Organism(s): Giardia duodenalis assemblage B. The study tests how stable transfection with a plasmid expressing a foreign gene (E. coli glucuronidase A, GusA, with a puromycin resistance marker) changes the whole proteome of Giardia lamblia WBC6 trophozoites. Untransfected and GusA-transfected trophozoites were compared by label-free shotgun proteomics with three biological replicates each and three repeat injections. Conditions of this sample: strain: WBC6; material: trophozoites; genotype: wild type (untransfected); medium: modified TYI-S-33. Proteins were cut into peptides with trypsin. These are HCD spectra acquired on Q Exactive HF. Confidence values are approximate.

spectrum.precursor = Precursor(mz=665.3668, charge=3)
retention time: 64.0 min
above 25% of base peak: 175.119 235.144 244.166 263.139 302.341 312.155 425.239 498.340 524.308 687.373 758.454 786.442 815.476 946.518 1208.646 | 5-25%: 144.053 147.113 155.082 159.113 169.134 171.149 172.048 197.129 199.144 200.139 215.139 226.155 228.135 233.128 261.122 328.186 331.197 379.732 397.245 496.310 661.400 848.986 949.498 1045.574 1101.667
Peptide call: YVPVDLVYVMGPYPLLR (0.99)
Formula: C97H148N20O23S
Precursor error: +1.9 ppm
Order taken from the database: Y1-V2, P3-L6, P14-L16
Fragment assignments: 815.476 = y7+, 235.144 = a2+, 758.454 = y6+, 946.518 = y8+, 498.340 = y4+, 687.373 = b6+, 312.155 = internal PVD, 425.239 = internal PVDL, 524.308 = internal PVDLV, 263.139 = b2+, 786.442 = b7+, 1208.646 = y10+, 175.119 = y1+, 1045.574 = y9+, 169.134 = internal VP-CO, 233.128 = internal PY-CO, 197.129 = internal VP, 155.082 = internal GP, 379.732 = y6++, 661.400 = y5+, 328.186 = internal VDL, 949.498 = b8+, 261.122 = internal PY